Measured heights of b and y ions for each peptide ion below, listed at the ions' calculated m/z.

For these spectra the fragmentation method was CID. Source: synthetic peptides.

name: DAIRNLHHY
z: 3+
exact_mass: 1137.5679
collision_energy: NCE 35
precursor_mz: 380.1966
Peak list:
#1 182.0812/60 <y1>
#2 187.0713/90 <b2>
#3 228.6319/10 <b4++>
#4 285.1452/40 <y4++>
#5 285.6534/20 <b5++>
#6 300.1554/10 <b3>
#7 319.1401/70 <y2>
#8 342.1666/370 <y5++>
#9 410.7249/20 <b7++>
#10 420.2172/190 <y6++>
#11 456.2565/110 <b4>
#12 476.7592/1000 <y7++>
#13 479.2543/130 <b8++>
#14 512.2778/90 <y8++>
#15 570.2994/50 <b5>
#16 683.3835/10 <b6>
#17 820.4424/30 <b7>

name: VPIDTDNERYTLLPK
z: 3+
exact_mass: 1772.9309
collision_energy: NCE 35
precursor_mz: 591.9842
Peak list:
#1 197.1284/28 <b2>
#2 244.1656/56 <y2>
#3 445.7766/28 <y7++>
#4 520.7540/28 <b9++>
#5 526.2871/83 <b5>
#6 567.3193/139 <y9++>
#7 641.3141/56 <b6>
#8 675.3566/194 <y11++>
#9 709.3515/56 <b12++>
#10 732.8701/333 <y12++>
#11 765.8936/83 <b13++>
#12 789.4121/1000 <y13++>
#13 837.9385/527 <y14++>

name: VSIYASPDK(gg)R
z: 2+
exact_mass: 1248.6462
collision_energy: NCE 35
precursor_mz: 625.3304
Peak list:
#1 300.1918/50 <b3>
#2 358.6879/30 <y5++>
#3 394.2065/20 <y6++>
#4 417.2568/1000 <y2>
#5 463.2551/70 <b4>
#6 475.7382/200 <y7++>
#7 532.2838/420 <y3>
#8 534.2922/110 <b5>
#9 575.7962/110 <y9++>
#10 629.3365/70 <y4>
#11 716.3686/970 <y5>
#12 787.4057/640 <y6>
#13 833.4039/170 <b8>
#14 950.4690/380 <y7>
#15 1063.5531/30 <y8>
#16 1075.5419/30 <b9>

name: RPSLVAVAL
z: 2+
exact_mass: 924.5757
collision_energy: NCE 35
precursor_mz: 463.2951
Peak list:
#1 132.1019/10 <y1>
#2 203.1390/210 <y2>
#3 254.1611/20 <b2>
#4 302.2074/30 <y3>
#5 312.6950/20 <b6++>
#6 362.2292/300 <b7++>
#7 373.2445/20 <y4>
#8 397.7478/1000 <b8++>
#9 454.2773/190 <b4>
#10 553.3456/40 <b5>
#11 624.3828/90 <b6>
#12 723.4512/500 <b7>
#13 794.4883/220 <b8>